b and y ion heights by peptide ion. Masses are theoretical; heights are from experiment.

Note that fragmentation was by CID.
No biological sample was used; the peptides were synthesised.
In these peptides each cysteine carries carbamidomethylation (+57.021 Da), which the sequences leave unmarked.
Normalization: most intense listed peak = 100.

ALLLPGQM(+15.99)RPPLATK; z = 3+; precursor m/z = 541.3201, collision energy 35
185.13 : 4 b2
248.16 : 1 y2
265.17 : 1 y5 2+
298.21 : 12 b3
391.75 : 1 y7 2+
411.30 : 13 b4
465.27 : 1 y8 2+
498.79 : 1 b9 2+
508.35 : 1 b5
529.29 : 1 y9 2+
529.33 : 1 y5
547.31 : 1 b10 2+
557.81 : 1 y10 2+
565.37 : 1 b6
606.33 : 100 y11 2+
626.39 : 1 y6
652.38 : 1 b12 2+
662.87 : 23 y12 2+
687.90 : 1 b13 2+
693.43 : 1 b7
719.42 : 45 y13 2+
738.42 : 1 b14 2+
775.96 : 1 y14 2+
782.49 : 1 y7
840.46 : 1 b8
996.57 : 1 b9
1114.60 : 1 y10
1190.67 : 1 b11

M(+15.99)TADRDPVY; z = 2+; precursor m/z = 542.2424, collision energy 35
182.08 : 10 y1
249.09 : 5 b2
281.15 : 3 y2
296.13 : 1 b5 2+
320.13 : 1 b3
325.17 : 1 y5 2+
353.64 : 1 b6 2+
378.20 : 6 y3
382.68 : 1 y6 2+
402.17 : 13 b7 2+
418.20 : 1 y7 2+
435.15 : 1 b4
451.71 : 100 b8 2+
468.72 : 1 y8 2+
493.23 : 1 y4
591.26 : 1 b5
649.33 : 1 y5
706.28 : 9 b6
764.36 : 4 y6
803.34 : 7 b7
835.39 : 5 y7
902.40 : 33 b8
936.44 : 1 y8

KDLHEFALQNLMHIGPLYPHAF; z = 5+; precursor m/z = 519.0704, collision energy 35
166.09 : 1 y1
179.11 : 1 b3 2+
187.59 : 1 y3 2+
208.44 : 1 b5 3+
236.12 : 8 y4 2+
237.12 : 1 y2
244.13 : 1 b2
281.14 : 1 b7 3+
312.16 : 1 b5 2+
317.65 : 8 y5 2+
318.84 : 1 b8 3+
357.21 : 1 b3
361.53 : 3 b9 3+
374.18 : 2 y3
374.19 : 2 y6 2+
384.54 : 1 y10 3+
385.70 : 1 b6 2+
399.54 : 4 b10 3+
421.21 : 1 b7 2+
422.72 : 2 y7 2+
428.22 : 3 y11 3+
437.23 : 11 b11 3+
451.23 : 1 y8 2+
465.91 : 1 y12 3+
471.24 : 100 y4
477.76 : 6 b8 2+
494.27 : 1 b4
507.77 : 2 y9 2+
526.60 : 1 b13 3+
541.79 : 6 b9 2+
546.61 : 1 y14 3+
564.30 : 3 b14 3+
576.30 : 1 y10 2+
598.81 : 31 b10 2+
607.99 : 2 y16 3+
615.65 : 10 b16 3+
623.31 : 1 b5
634.30 : 20 y5
641.82 : 18 y11 2+
653.35 : 67 b17 3+
655.35 : 6 b11 2+
698.37 : 3 y12 2+
700.02 : 1 y18 3+
707.70 : 13 b18 3+
720.87 : 1 b12 2+
740.05 : 1 b19 3+
745.71 : 1 y19 3+
747.38 : 1 y6
755.39 : 9 y13 2+
770.38 : 1 b6
783.41 : 1 y20 3+
789.40 : 1 b13 2+
809.42 : 1 b21 3+
821.75 : 1 y21 3+
841.42 : 1 b7
844.44 : 1 y7
845.94 : 1 b14 2+
874.45 : 21 b15 2+
875.96 : 8 y15 2+
901.46 : 1 y8
922.98 : 1 b16 2+
954.50 : 1 b8
979.52 : 4 b17 2+
1014.54 : 1 y9
1082.56 : 1 b9

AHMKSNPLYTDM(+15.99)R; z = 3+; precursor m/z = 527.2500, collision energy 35
161.58 : 1 y2 2+
170.58 : 1 b3 2+
175.12 : 4 y1
209.10 : 14 b2
219.09 : 1 y3 2+
269.62 : 1 y4 2+
278.14 : 1 b5 2+
322.15 : 24 y2
335.16 : 2 b6 2+
340.14 : 7 b3
351.15 : 6 y5 2+
383.69 : 6 b7 2+
407.69 : 1 y6 2+
437.18 : 10 y3
440.23 : 68 b8 2+
456.22 : 10 y7 2+
468.24 : 1 b4
513.24 : 18 y8 2+
521.76 : 20 b9 2+
538.23 : 33 y4
555.27 : 2 b5
620.80 : 10 y10 2+
629.80 : 25 b11 2+
669.31 : 12 b6
686.32 : 41 y11 2+
701.29 : 100 y5
703.32 : 9 b12 2+
754.85 : 1 y12 2+
766.37 : 1 b7
814.38 : 3 y6
879.45 : 6 b8
911.43 : 1 y7
1042.51 : 1 b9
1112.50 : 1 y9

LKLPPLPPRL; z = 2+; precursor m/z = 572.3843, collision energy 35
242.19 : 23 b2
275.19 : 1 b5 2+
288.20 : 1 y2
298.20 : 1 y5 2+
346.73 : 6 y6 2+
355.27 : 31 b3
380.26 : 1 b7 2+
385.26 : 1 y3
395.25 : 92 y7 2+
451.79 : 13 y8 2+
452.32 : 13 b4
482.31 : 20 y4
506.84 : 18 b9 2+
515.84 : 9 y9 2+
549.38 : 5 b5
595.39 : 2 y5
662.46 : 9 b6
692.45 : 14 y6
759.51 : 1 b7
789.50 : 100 y7
856.57 : 1 b8
902.58 : 26 y8
1012.67 : 1 b9
1030.68 : 1 y9

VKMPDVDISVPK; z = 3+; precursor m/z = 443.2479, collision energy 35
147.11 : 2 y1
172.12 : 1 y3 2+
180.11 : 1 b3 2+
228.17 : 15 b2
244.17 : 20 y2
272.18 : 18 y5 2+
286.15 : 12 b5 2+
329.69 : 16 y6 2+
335.68 : 25 b6 2+
343.23 : 14 y3
359.21 : 5 b3
379.23 : 17 y7 2+
393.20 : 43 b7 2+
430.27 : 100 y4
436.74 : 4 y8 2+
449.74 : 6 b8 2+
456.26 : 1 b4
485.27 : 6 y9 2+
493.25 : 8 b9 2+
542.79 : 2 b10 2+
543.35 : 41 y5
550.79 : 62 y10 2+
571.29 : 25 b5
591.32 : 1 b11 2+
614.83 : 30 y11 2+
658.38 : 53 y6
670.36 : 17 b6
757.45 : 5 y7
785.39 : 25 b7
872.47 : 1 y8
898.47 : 1 b8
969.53 : 1 y9
985.50 : 1 b9
1084.57 : 1 b10
1100.57 : 1 y10

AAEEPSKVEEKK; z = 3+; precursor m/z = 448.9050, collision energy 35
138.11 : 1 y2 2+
143.08 : 9 b2
147.11 : 2 y1
202.63 : 1 y3 2+
267.15 : 1 y4 2+
272.12 : 3 b3
275.21 : 7 y2
316.68 : 1 y5 2+
357.18 : 1 b7 2+
380.73 : 1 y6 2+
401.17 : 9 b4
404.25 : 2 y3
406.71 : 2 b8 2+
424.25 : 4 y7 2+
471.23 : 1 b9 2+
472.77 : 24 y8 2+
498.22 : 1 b5
533.29 : 3 y4
535.75 : 7 b10 2+
537.30 : 22 y9 2+
585.25 : 2 b6
599.80 : 3 b11 2+
601.82 : 100 y10 2+
632.36 : 2 y5
637.34 : 25 y11 2+
713.35 : 1 b7
760.46 : 1 y6
847.49 : 1 y7
941.46 : 1 b9
944.54 : 1 y8
1070.50 : 1 b10

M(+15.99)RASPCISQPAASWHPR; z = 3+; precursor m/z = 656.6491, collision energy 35
272.17 : 12 y2
280.14 : 1 b5 2+
298.16 : 2 y4 2+
304.14 : 2 b2
341.67 : 2 y5 2+
360.15 : 6 b6 2+
375.18 : 1 b3
377.19 : 2 y6 2+
409.23 : 10 y3
412.71 : 2 y7 2+
416.69 : 21 b7 2+
460.21 : 18 b8 2+
461.24 : 53 y8 2+
462.21 : 9 b4
524.24 : 8 b9 2+
525.27 : 5 y9 2+
559.27 : 3 b5
568.78 : 8 y10 2+
595.31 : 13 y4
608.28 : 7 b11 2+
682.34 : 16 y5
687.32 : 4 b13 2+
719.30 : 23 b6
753.38 : 17 y6
753.87 : 17 y13 2+
780.36 : 6 b14 2+
797.38 : 2 y14 2+
824.42 : 11 y7
832.38 : 26 b7
848.89 : 33 b15 2+
910.95 : 2 y16 2+
919.41 : 11 b8
921.47 : 100 y8
1047.47 : 30 b9
1049.53 : 4 y9
1136.56 : 4 y10
1215.56 : 1 b11
1249.64 : 1 y11
1286.60 : 1 b12
1409.67 : 1 y12
1559.71 : 1 b14

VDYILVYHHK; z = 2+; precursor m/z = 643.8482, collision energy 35
215.10 : 2 b2
284.17 : 11 y2
342.18 : 1 y5 2+
378.17 : 33 b3
398.73 : 4 y6 2+
421.23 : 13 y3
455.27 : 5 y7 2+
491.25 : 18 b4
502.27 : 1 b8 2+
536.80 : 1 y8 2+
570.80 : 3 b9 2+
584.29 : 55 y4
604.33 : 26 b5
683.36 : 66 y5
703.40 : 14 b6
796.45 : 100 y6
866.47 : 7 b7
909.53 : 22 y7
1003.52 : 24 b8
1072.59 : 8 y8
1140.58 : 16 b9
1187.62 : 2 y9

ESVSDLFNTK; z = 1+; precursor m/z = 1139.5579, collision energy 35
362.20 : 15 y3
403.18 : 1 b4
509.27 : 43 y4
518.21 : 3 b5
622.36 : 100 y5
631.29 : 12 b6
737.38 : 20 y6
778.36 : 7 b7
824.41 : 36 y7
892.40 : 9 b8
923.48 : 14 y8
993.45 : 11 b9
1010.52 : 23 y9